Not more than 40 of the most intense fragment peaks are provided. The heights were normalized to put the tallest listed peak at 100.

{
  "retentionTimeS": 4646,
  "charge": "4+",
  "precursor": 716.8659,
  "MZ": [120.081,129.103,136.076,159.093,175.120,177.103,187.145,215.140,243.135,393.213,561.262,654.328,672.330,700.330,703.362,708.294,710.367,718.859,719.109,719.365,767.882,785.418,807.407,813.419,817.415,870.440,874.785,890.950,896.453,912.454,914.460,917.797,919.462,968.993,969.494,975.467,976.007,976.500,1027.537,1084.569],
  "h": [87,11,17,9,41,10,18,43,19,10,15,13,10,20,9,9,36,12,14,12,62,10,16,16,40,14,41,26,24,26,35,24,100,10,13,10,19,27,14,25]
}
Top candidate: LEGERDITLGFVDLLRDDFIEQDR
Confidence: 99%
Also possible: nothing close
Elemental formula: C125H198N34O43
Calculated monoisotopic mass: 2863.4352 Da
Precursor error: -0.2 ppm
Backbone bonds with an ion: 12 of 23
Neutral mass: 2863.434 Da
Stretches of unproven order: G3-D6, L14-D18, F19-D23
Labelled peaks:
120.081  imm(F)
175.120  y1
215.140  a2
243.135  b2
672.330  a6
700.330  b6
710.367  y11++
767.882  y12++
785.418  a7
807.407  y6
813.419  b7
817.415  y13++
874.785  y22+++
890.950  y14++
896.453  b8-H2O
914.460  b8
917.797  y23+++
919.462  y15++
976.007  y16++
976.500  y16++ 13C
1027.537  b9
1084.569  b10

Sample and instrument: Proteolytic enzyme: trypsin. How were the ions fragmented? By HCD.